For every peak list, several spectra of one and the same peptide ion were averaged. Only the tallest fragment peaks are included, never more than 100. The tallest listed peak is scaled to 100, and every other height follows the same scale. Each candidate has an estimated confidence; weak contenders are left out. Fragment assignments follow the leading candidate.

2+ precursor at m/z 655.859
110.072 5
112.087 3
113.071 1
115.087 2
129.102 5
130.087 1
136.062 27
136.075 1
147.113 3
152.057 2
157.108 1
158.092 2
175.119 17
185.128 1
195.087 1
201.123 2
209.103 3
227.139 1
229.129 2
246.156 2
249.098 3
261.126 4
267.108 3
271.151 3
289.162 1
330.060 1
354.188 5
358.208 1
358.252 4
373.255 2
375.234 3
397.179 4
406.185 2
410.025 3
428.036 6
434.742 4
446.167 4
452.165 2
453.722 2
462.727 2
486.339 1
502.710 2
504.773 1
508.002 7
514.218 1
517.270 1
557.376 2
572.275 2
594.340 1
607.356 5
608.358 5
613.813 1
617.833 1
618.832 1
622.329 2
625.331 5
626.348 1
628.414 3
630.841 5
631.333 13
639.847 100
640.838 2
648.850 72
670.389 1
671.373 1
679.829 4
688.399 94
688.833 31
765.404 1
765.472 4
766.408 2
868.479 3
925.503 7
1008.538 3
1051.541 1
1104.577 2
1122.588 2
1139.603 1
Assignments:
y1	175.119
y2	246.156
y3	373.255
y4	486.339
y5	557.376
y6	628.414
y7	765.472
y8	925.503
b3	271.151
y1-H2O	157.108
y1-NH3	158.092
y2-NH3	229.129
y11-NH3^2+	618.832
Imm-H	110.072
Imm-R-NH3	112.087
Candidate sequences: {"GGRT[+14.0157]C[+57.0215]HAAII[+14.0157]AR": 0.90}
Share of listed intensity explained: 11%; Backbone bonds with an ion: 9 of 11; Order not shown by the fragments: G1-R3

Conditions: Sampled organism(s): Escherichia coli. Fragmented by HCD.